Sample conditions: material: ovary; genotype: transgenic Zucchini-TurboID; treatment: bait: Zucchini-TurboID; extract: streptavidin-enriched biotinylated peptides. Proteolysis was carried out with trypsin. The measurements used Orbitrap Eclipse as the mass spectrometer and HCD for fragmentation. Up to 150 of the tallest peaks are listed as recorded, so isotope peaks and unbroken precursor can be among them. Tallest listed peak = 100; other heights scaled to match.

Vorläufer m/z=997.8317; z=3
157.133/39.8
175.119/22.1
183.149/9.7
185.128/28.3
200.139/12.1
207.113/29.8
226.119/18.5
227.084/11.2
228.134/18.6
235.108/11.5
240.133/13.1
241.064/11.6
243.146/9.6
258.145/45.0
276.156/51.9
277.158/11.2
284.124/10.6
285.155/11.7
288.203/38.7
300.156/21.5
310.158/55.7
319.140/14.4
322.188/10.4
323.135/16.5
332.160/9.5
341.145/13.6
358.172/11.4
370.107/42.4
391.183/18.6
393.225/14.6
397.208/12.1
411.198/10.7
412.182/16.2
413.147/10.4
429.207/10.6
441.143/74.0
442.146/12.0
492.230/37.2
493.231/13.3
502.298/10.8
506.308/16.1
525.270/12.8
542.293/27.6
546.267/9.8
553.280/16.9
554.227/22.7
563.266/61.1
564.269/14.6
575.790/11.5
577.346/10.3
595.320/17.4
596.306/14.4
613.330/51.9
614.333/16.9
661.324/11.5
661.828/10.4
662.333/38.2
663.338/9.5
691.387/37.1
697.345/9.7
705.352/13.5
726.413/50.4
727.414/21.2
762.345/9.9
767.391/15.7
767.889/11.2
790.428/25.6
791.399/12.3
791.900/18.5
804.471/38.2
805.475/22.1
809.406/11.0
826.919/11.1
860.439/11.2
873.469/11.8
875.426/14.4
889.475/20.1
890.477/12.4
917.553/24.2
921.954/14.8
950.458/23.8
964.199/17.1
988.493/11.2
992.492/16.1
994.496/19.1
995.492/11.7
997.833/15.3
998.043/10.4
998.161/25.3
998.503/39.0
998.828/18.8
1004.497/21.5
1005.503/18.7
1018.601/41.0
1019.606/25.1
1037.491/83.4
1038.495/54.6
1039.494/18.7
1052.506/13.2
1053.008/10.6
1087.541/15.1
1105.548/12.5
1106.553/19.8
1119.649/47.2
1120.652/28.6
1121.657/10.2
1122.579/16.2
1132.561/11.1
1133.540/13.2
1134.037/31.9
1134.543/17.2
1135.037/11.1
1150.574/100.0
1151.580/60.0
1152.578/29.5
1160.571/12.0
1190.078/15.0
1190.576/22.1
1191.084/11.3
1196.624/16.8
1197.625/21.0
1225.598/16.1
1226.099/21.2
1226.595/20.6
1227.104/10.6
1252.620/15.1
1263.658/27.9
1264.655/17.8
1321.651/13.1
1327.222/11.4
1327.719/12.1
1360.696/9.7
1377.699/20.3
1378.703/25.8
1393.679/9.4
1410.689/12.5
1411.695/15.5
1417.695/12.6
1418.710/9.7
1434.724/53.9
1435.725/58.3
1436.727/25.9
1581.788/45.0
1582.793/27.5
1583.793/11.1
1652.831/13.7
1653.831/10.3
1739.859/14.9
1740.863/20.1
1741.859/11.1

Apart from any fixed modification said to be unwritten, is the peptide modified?
Yes. On the peptide: carbamidomethylation on C20.

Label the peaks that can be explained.
276.156 y2, 391.183 y3, 492.230 y4, 563.266 y5, 662.333 y6, 790.428 y7, 950.458 y8, 1037.491 y9, 1150.574 y10, 575.790 y10++, 1263.658 y11, 1377.699 y12, 1434.724 y13, 1581.788 y14, 791.399 y14++, 1652.831 y15, 826.919 y15++, 1739.859 y16, 994.496 y18++, 1133.540 y20++, 1190.078 y21++, 1225.598 y22++, 185.128 b2, 300.156 b3, 542.293 b5, 613.330 b6, 726.413 b7, 889.475 b8, 1004.497 b9, 1105.548 b10, 553.280 b10++, 1252.620 b11, 1410.689 b13, 258.145 y2-H2O, 1132.561 y10-H2O, 1417.695 y13-NH3, 525.270 b5-NH3, 595.320 b6-H2O, 596.306 b6-NH3, 1087.541 b10-H2O, 1321.651 b12-H2O, 661.324 b12-H2O++, 157.133 a2, 997.833 precursor+++, 200.139 int. KA, 207.113 int. FS-CO, 228.134 int. NI, 235.108 int. FS, 243.146 int. NK, 285.155 int. GNI, 319.140 int. FGN, 358.172 int. DNK, 429.207 int. DNKA, 493.231 int. IYDT, 277.158 y2 13C, 564.269 y5 13C, 614.333 b6 13C, 661.828 b12-H2O++ 13C, 663.338 y6 13C, 727.414 b7 13C, 791.900 y14++ 13C, 890.477 b8 13C, 998.161 precursor+++ 13C, 998.503 precursor+++ 13C2, 1005.503 b9 13C, 1038.495 y9 13C, 1039.494 y9 13C2, 1134.037 y20++ 13C, 1134.543 y20++ 13C2, 1135.037 y20++ 13C3, 1151.580 y10 13C, 1152.578 y10 13C2, 1190.576 y21++ 13C, 1191.084 y21++ 13C2, 1226.099 y22++ 13C, 1226.595 y22++ 13C2, 1227.104 y22++ 13C3, 1264.655 y11 13C, 1378.703 y12 13C, 1411.695 b13 13C, 1418.710 y13-NH3 13C, 1435.725 y13 13C, 1436.727 y13 13C2, 1582.793 y14 13C, 1583.793 y14 13C2, 1653.831 y15 13C, 1740.863 y16 13C, 1741.859 y16 13C2

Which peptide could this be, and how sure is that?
{"AIDNKAIYDTFSAFGNILSC[Carbamidomethyl]KVATDEK": "99%"}